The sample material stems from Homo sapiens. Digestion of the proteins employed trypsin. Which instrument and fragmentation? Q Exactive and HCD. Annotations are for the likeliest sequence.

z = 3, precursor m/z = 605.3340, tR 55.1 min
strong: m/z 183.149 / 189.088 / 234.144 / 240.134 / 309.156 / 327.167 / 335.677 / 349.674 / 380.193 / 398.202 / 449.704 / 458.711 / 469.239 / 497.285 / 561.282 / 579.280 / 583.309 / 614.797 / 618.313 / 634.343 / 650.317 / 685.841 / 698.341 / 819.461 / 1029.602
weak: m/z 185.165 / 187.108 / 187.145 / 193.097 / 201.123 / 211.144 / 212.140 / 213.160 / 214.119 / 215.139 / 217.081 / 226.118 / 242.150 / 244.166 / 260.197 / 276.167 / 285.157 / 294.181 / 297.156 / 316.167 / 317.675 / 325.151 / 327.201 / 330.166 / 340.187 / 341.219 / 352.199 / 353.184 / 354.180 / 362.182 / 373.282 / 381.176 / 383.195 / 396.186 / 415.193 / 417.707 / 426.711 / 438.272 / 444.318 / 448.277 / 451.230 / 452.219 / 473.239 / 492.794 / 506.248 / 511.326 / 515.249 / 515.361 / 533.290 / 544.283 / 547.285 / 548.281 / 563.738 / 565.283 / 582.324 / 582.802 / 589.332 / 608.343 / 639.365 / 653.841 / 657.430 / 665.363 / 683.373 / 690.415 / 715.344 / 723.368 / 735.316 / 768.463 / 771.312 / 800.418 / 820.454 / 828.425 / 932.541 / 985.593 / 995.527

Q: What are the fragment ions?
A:
260.20 → y2+ +LK
373.28 → y3+ +L
187.15 → y3++
444.32 → y4+ +A
515.36 → y5+ +A
657.43 → y7+ +AA
985.59 → y10+ +SLQ
561.28 → b5+
698.34 → b6+ +H
349.67 → b6++
415.19 → b7++ +M
458.71 → b8++ +S
515.25 → b9++ +L
579.28 → b10++ +Q
614.80 → b11++ +A
650.32 → b12++ +A
685.84 → b13++ +A
768.46 → y8-NH3+
497.29 → b5-CH4SO+
634.34 → b6-CH4SO+
449.70 → b8-H2O++
506.25 → b9-H2O++
533.29 → a5+
214.12 → int AAA
285.16 → int AAAA
327.20 → int AAAL

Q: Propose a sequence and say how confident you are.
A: RM[Oxidation]SVAHMSLQAAAALLK - 0.99

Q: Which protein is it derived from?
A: Inactive rhomboid protein 2 (RHBDF2, Q6PJF5), residues 237 to 253.